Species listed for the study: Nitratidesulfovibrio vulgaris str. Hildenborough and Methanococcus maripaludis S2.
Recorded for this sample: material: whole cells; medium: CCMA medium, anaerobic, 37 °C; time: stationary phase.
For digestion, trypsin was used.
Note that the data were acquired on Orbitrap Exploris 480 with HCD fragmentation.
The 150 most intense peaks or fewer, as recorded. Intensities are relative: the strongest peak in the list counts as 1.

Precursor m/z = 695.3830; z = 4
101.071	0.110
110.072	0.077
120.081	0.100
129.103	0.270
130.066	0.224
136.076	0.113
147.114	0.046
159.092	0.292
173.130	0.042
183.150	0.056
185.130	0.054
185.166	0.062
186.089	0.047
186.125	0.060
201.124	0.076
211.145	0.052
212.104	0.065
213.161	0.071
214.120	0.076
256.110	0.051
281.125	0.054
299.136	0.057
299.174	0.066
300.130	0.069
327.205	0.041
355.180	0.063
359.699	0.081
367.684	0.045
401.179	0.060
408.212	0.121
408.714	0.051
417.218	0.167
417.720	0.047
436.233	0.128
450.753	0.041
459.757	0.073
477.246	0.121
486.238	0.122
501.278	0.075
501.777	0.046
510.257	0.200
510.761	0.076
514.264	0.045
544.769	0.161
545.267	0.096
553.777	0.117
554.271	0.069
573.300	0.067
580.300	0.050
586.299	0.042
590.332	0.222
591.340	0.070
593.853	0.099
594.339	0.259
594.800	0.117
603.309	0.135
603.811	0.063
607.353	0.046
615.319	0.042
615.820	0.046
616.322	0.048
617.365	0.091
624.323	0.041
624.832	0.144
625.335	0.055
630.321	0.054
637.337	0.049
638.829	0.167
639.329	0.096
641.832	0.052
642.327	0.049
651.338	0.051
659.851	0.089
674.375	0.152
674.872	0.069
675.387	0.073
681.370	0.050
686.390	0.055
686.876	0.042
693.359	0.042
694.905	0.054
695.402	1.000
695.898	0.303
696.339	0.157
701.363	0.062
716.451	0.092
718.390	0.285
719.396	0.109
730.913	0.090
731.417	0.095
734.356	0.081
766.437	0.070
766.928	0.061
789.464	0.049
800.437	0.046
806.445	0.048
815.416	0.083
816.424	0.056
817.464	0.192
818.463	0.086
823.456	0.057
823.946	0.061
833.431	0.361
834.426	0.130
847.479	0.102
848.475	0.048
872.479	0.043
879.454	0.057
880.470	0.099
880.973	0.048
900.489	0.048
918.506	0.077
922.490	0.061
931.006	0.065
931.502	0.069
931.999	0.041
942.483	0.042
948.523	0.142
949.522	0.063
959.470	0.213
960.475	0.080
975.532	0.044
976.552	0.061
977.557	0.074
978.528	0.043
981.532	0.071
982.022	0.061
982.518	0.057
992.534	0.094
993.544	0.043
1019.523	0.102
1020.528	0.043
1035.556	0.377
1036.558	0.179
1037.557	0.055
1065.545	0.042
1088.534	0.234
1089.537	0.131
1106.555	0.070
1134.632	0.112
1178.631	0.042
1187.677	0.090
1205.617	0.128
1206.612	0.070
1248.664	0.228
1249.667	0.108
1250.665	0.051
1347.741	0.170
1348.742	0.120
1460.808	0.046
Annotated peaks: 101.07 (immonium Q) | 129.10 (y1-H2O) | 136.08 (immonium Y) | 147.11 (y1) | 299.17 (internal NAL) | 300.13 (internal NNA) | 327.21 (internal IVN) | 359.70 (b6^2+) | 401.18 (internal TNNA) | 450.75 (b8-H2O^2+) | 459.76 (b8^2+) | 477.25 (b4) | 501.28 (b9-H2O^2+) | 501.78 (b9-H2O^2+ isotope) | 573.30 (b5-NH3) | 590.33 (b5) | 591.34 (b5 isotope) | 615.32 (b11-H2O^2+) | 615.82 (b11-NH3^2+) | 616.32 (y11-NH3^2+) | 617.37 (y5) | 624.32 (b11^2+) | 624.83 (y11^2+) | 625.34 (y11^2+ isotope) | 651.34 (b12-NH3^2+) | 659.85 (b12^2+) | 674.38 (y12^2+) | 674.87 (y12^2+ isotope) | 701.36 (b6-NH3) | 718.39 (b6) | 719.40 (b6 isotope) | 730.91 (y13^2+) | 731.42 (y13^2+ isotope) | 766.44 (y14^2+) | 789.46 (a7) | 800.44 (b7-NH3) | 817.46 (b7) | 818.46 (b7 isotope) | 823.46 (y15^2+) | 847.48 (y7) | 848.48 (y7 isotope) | 872.48 (b16^2+) | 880.47 (y16^2+) | 880.97 (y16^2+ isotope) | 900.49 (b8-H2O) | 918.51 (b8) | 922.49 (y17-NH3^2+) | 931.01 (y17^2+) | 931.50 (y17^2+ isotope) | 932.00 (y17^2+ 2nd isotope) | 948.52 (y8) | 949.52 (y8 isotope) | 981.53 (y18^2+) | 1035.56 (y9) | 1036.56 (y9 isotope) | 1037.56 (y9 2nd isotope) | 1134.63 (y10) | 1178.63 (y22-NH3^2+) | 1248.66 (y11) | 1249.67 (y11 isotope) | 1250.67 (y11 2nd isotope) | 1347.74 (y12) | 1348.74 (y12 isotope) | 1460.81 (y13)
First choice: KYNALQVTTNNAIVNVSTMVNDLKK (secure, 99%)
Modified residues: none | Calculated monoisotopic mass: 2777.4746 Da | Error: +10.2 ppm | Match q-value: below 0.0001 | Taxon: Methanococcus maripaludis | Measured neutral mass: 2777.503 Da | Residues the ladder does not order: K1-A4, M19-V20, N21-K24